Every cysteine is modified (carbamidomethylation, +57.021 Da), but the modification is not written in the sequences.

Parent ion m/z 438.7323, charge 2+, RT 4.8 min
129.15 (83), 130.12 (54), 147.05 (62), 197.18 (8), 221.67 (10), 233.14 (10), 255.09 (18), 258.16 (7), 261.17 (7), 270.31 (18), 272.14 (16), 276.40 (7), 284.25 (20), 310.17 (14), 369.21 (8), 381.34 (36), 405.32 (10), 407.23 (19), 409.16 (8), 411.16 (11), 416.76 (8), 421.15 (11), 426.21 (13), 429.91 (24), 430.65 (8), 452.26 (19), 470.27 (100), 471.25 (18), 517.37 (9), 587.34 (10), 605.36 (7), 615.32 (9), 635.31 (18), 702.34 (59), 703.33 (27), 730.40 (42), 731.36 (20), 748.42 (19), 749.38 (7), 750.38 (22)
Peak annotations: y(1) at 147.05, y(2) at 310.17, y(3) at 407.23, y(5) at 605.36, y(6)(2+) at 381.34, b(2) at 272.14, b(3) at 369.21, b(4) at 470.27, b(5)(2+) at 284.25, b(6) at 730.40, y(1)-H2O at 129.15, y(5)-H2O at 587.34, b(2)-NH3 at 255.09, b(4)-H2O at 452.26, p-H2O(2+) at 429.91, b(4) 13C at 471.25, b(6) 13C at 731.36
Hits:
* DRPTPYK - high
Modifications: none
Calculated monoisotopic mass: 875.4501 Da
Mass error: -0.1 ppm
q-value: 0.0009
Species: Homo sapiens
Order not shown by the fragments: none

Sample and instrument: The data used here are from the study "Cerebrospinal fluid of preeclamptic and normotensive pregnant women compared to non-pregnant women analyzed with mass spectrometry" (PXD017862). Organism: Homo sapiens. Recorded for this sample: material: cerebrospinal fluid; clinical group: non-pregnant. The digesting enzyme was trypsin. Spectra were recorded on Orbitrap Fusion Lumos using HCD fragmentation. Fragments were measured at unit resolution, so match them within 0.5 m/z.